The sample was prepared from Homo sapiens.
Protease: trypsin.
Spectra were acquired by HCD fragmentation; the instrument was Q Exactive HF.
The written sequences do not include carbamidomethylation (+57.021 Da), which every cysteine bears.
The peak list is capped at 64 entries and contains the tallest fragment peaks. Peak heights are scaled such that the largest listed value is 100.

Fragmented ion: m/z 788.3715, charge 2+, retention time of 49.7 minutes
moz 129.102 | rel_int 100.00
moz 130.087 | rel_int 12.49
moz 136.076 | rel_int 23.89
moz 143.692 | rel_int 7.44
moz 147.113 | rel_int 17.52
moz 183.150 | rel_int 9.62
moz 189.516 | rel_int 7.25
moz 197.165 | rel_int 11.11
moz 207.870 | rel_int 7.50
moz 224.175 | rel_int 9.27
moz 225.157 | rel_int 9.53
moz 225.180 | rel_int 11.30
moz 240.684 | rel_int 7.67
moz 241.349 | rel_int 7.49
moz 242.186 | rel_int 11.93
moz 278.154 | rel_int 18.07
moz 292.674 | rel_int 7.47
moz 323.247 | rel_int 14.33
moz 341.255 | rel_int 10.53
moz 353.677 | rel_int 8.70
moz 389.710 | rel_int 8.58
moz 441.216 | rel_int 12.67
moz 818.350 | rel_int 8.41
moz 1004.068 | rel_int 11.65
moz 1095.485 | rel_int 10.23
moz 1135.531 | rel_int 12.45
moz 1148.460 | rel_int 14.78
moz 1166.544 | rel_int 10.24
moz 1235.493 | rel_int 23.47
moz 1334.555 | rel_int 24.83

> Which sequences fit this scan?
KLVSSENFDDYMK - confident, 99%

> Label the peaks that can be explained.
129.102,y1-H2O
130.087,y1-NH3
136.076,immonium Y
147.113,y1
224.175,b2-H2O
225.157,b2-NH3
242.186,b2
278.154,y2
323.247,b3-H2O
341.255,b3
441.216,y3
818.350,y6
1135.531,b10
1148.460,y9
1235.493,y10
1334.555,y11

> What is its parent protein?
Myelin P2 protein (PMP2, P02689), residues 10 to 22 (other genes whose proteins hold it: 1).